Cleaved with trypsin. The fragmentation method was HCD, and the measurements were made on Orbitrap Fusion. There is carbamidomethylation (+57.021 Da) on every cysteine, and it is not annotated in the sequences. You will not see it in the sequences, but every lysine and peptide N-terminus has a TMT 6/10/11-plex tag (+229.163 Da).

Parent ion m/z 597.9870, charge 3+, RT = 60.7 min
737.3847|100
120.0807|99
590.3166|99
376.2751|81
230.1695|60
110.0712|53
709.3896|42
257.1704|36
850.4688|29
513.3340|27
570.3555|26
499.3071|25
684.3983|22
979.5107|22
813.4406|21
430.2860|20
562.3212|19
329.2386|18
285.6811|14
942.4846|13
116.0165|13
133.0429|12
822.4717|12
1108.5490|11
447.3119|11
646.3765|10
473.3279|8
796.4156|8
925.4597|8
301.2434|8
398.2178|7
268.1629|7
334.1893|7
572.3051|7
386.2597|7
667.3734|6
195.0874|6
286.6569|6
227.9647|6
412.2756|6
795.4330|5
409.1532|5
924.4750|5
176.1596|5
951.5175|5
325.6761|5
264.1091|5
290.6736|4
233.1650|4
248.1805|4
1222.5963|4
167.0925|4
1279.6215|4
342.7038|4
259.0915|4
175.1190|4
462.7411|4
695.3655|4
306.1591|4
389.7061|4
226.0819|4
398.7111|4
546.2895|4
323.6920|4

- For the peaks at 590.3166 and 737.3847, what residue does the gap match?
  The gap amounts to 147.0681; the matching residue is phenylalanine (F) at residue mass 147.0684.

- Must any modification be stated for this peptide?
  No modifications to list.

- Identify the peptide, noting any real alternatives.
  VTCFIEENGHK
Confidence: 0.99

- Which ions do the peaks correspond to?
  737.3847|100 [b4]
120.0807|99 [imm. F]
590.3166|99 [b3]
376.2751|81 [y1]
230.1695|60 [intact tag]
110.0712|53 [imm. H]
709.3896|42 [a4]
257.1704|36 [y2++]
850.4688|29 [b5]
513.3340|27 [y2]
570.3555|26 [y3]
499.3071|25 [?]
684.3983|22 [y4]
979.5107|22 [b6]
813.4406|21 [y5]
430.2860|20 [b2]
562.3212|19 [a3]
329.2386|18 [b1]
285.6811|14 [y3++]
942.4846|13 [y6]
116.0165|13 [?]
133.0429|12 [imm. C(cam)]
822.4717|12 [a5]
1108.5490|11 [b7]
447.3119|11 [?]
646.3765|10 [?]
473.3279|8 [?]
796.4156|8 [y5-NH3]
925.4597|8 [y6-NH3]
301.2434|8 [a1]
398.2178|7 [y5-H2O++]
268.1629|7 [?]
334.1893|7 [y4-NH3++]
572.3051|7 [b3-H2O]
386.2597|7 [?]
667.3734|6 [y4-NH3]
195.0874|6 [internal GH]
286.6569|6 [?]
227.9647|6 [?]
412.2756|6 [b2-H2O]
795.4330|5 [y5-H2O]
409.1532|5 [internal TCF]
924.4750|5 [y6-H2O]
176.1596|5 [?]
951.5175|5 [a6]
325.6761|5 [?]
264.1091|5 [?]
290.6736|4 [?]
233.1650|4 [?]
248.1805|4 [?]
1222.5963|4 [b8]
167.0925|4 [internal GH-CO]
1279.6215|4 [b9]
342.7038|4 [y4++]
259.0915|4 [internal EE]
175.1190|4 [?]
462.7411|4 [y6-H2O++]
695.3655|4 [?]
306.1591|4 [?]
389.7061|4 [?]
226.0819|4 [?]
398.7111|4 [y5-NH3++]
546.2895|4 [?]
323.6920|4 [?]

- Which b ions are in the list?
  b1, b2, b3, b4, b5, b6, b7, b8 and b9.

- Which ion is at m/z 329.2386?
  That peak, m/z 329.2386, is b1: the first residue (V), charge 1+.